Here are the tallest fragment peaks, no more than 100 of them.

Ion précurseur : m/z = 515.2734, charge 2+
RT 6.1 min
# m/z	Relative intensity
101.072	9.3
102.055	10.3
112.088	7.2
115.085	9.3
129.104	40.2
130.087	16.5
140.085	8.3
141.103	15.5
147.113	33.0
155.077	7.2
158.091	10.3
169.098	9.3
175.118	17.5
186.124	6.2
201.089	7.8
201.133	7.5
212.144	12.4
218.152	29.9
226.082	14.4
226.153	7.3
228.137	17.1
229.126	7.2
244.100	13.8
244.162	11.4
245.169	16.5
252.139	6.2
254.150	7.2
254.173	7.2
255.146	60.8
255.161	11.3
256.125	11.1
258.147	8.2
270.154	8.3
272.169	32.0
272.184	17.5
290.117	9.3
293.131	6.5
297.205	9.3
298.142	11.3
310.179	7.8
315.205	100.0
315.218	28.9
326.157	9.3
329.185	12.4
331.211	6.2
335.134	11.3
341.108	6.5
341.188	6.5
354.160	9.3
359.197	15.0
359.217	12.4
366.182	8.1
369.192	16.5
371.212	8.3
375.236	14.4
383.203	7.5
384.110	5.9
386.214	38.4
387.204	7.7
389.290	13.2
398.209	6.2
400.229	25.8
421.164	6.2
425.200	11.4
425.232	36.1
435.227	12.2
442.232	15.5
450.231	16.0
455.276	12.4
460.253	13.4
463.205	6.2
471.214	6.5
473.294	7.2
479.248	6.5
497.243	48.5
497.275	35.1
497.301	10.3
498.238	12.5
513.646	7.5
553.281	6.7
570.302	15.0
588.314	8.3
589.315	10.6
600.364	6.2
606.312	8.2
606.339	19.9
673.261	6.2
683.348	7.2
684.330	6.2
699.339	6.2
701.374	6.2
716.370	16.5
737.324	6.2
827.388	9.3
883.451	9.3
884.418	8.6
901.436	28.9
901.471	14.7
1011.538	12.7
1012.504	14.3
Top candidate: KGQGAQNQAK [0.99]
Modified residues: none; Chemical formula: C41H72N16O15; Precursor mass error: -3.9 ppm; Bond coverage: 8 of 9; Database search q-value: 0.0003; Protein match: Ribosome-binding protein 1 (Rrbp1, Q99PL5); Position in protein: 200-209; Species: Mus musculus; Residues whose order the peaks leave open: G4-A5
Fragment annotation:
101.072 Imm-Q
129.104 y1-H2O
130.087 y1-NH3
147.113 y1
169.098 b2-NH3
186.124 b2
218.152 y2
329.185 y3-NH3
460.253 y4
553.281 b6-NH3
570.302 b6
588.314 y5
684.330 b7
699.339 y7-NH3
716.370 y7
827.388 y8-NH3
883.451 b9
884.418 y9-NH3
901.436 y9

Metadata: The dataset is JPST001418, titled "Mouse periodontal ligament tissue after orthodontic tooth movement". Origin (species): Mus musculus. Conditions of this sample: strain: C57BL/6J; material: periodontal ligament, mesial side (compression); treatment: orthodontic tooth movement (Ni-Ti coil spring, 25 gf); time: 14 days. The protein sample was treated with trypsin for digestion. The data come from TripleTOF 5600.